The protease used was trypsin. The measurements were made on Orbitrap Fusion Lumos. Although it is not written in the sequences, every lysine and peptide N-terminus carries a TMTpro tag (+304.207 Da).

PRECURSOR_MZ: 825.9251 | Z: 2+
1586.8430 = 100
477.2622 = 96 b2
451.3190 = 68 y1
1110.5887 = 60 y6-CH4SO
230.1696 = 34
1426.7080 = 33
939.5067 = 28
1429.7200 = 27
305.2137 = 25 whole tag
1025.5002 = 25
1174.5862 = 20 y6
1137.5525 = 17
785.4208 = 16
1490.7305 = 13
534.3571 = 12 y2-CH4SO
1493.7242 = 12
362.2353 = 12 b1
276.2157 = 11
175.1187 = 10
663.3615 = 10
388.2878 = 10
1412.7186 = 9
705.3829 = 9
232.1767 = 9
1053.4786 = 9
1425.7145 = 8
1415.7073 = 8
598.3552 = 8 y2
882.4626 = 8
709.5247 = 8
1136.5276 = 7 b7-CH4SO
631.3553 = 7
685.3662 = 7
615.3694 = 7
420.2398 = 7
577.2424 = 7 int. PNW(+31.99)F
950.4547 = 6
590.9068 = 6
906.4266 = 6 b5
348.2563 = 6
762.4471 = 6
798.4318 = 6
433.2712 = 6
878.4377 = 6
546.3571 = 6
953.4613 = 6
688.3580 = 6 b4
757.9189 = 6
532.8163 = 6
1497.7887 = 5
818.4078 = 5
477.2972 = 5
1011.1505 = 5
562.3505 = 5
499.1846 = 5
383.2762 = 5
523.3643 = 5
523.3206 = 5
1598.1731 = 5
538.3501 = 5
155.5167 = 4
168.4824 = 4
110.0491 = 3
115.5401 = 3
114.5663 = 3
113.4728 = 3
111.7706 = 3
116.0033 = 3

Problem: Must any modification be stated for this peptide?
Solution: Yes, the peptide is modified: dioxidation on W5 and oxidation on M7.

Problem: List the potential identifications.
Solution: GDPNW(+31.99)FM(+15.99)K
Confidence in the match: fairly high, 90%

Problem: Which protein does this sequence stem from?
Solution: Transgelin (Tagln, P37804), residues 147 to 154.

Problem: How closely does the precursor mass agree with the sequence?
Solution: Using the theoretical m/z of 825.9257, one obtains an error of -0.7 ppm.

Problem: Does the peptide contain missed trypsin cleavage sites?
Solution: No site was missed.